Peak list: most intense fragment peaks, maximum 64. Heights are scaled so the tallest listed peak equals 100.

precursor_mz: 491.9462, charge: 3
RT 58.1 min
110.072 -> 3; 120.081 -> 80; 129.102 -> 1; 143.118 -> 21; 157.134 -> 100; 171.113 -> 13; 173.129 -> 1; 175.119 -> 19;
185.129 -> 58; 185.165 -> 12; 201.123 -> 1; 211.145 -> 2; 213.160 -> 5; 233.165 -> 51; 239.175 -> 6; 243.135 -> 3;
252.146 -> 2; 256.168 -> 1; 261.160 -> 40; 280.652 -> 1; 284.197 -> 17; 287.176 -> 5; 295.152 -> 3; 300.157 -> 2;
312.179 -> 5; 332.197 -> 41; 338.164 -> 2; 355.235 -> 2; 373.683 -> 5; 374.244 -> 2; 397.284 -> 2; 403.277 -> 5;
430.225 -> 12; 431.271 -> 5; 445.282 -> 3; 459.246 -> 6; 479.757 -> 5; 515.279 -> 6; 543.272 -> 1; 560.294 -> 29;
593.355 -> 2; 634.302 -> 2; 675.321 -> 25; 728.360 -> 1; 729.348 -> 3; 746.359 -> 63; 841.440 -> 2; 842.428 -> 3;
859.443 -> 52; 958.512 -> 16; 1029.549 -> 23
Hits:
1. ALFLAVIADTFHR (prob. 0.99)
PTMs: none
Molecular formula: C70H108N18O17
Calculated mass: 1472.8140 Da
Error: +1.9 ppm
Matched intensity: 94%
Bonds covered: 11 of 12
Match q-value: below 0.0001
Species: Frankia alni
Explained peaks: {"Imm-H": 110.072, "Imm-F": 120.081, "int. AV-CO": 143.118, "a2": 157.134, "int. AV": 171.113, "y1": 175.119, "b2": 185.129, "int. VI-CO": 185.165, "int. VI": 213.160, "int. LF-CO": 233.165, "int. LF": 261.160, "y4^2": 280.652, "int. LAV": 284.197, "y2-NH3": 295.152, "int. IAD": 300.157, "y2": 312.179, "b3": 332.197, "y5^2": 338.164, "int. AVIA": 355.235, "y6^2": 373.683, "int. LFL": 374.244, "int. LAVI": 397.284, "y7^2": 430.225, "b4": 445.282, "y3": 459.246, "y8^2": 479.757, "y9^2": 515.279, "y4-NH3": 543.272, "y4": 560.294, "y5": 675.321, "y6": 746.359, "y7-H2O": 841.440, "y7": 859.443, "y8": 958.512, "y9": 1029.549}

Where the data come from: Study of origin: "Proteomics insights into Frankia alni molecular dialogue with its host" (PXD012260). The sample was obtained from Frankia alni ACN14a. Sample details: strain: ACN14a. Digestion: trypsin. Tandem mass spectra were obtained on Q Exactive.